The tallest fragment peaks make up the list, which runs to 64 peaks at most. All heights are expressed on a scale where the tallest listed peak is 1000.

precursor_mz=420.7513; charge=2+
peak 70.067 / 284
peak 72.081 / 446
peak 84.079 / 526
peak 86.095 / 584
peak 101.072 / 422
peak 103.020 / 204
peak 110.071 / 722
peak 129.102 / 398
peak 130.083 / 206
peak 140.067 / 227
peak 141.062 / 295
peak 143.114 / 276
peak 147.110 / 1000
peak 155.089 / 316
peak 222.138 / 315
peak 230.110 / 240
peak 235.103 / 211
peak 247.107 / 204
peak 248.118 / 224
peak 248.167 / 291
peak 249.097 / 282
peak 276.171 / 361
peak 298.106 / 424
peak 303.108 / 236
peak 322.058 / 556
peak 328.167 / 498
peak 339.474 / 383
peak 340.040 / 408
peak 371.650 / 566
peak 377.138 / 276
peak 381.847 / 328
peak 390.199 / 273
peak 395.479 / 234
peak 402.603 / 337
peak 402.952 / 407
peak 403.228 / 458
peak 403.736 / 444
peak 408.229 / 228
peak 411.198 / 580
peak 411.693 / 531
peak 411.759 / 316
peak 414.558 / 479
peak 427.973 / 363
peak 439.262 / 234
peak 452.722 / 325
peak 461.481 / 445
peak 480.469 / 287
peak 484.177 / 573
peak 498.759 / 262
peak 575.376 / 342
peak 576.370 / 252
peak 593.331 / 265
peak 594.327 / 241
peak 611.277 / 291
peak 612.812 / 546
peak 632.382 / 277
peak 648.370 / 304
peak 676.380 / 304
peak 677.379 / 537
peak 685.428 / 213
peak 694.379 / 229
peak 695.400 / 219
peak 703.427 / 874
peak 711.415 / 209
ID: HQLTLTK - high, 95%
Monoisotopic mass: 839.4865 Da | Intensity explained: 23% | Backbone bonds with an ion: 4 of 6 | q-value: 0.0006 | Source protein: Protein TOC75-3 (L484_025292, W9S4Z7) | Measured neutral mass: 839.488 Da | Order not shown by the fragments: L3-L5
Peak identities:
* 147.110 = y1
* 703.427 = y6
* 110.071 = immonium H
* 86.095 = immonium L/I
* 84.079 = immonium K-NH3
* 129.102 = y1-H2O
* 575.376 = y5
* 249.097 = b2-NH3
* 593.331 = b5
* 694.379 = b6
* 130.083 = y1-NH3

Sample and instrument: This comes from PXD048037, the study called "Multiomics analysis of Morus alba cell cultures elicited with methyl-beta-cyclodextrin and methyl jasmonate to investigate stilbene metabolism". The sample is from Morus alba. Conditions of this sample: material: suspension culture cells; extract: total protein, phenol extraction, tryptic digest. The proteins had been digested by trypsin. Acquisition details: instrument 6550 iFunnel Q-TOF LC/MS, fragmentation CID.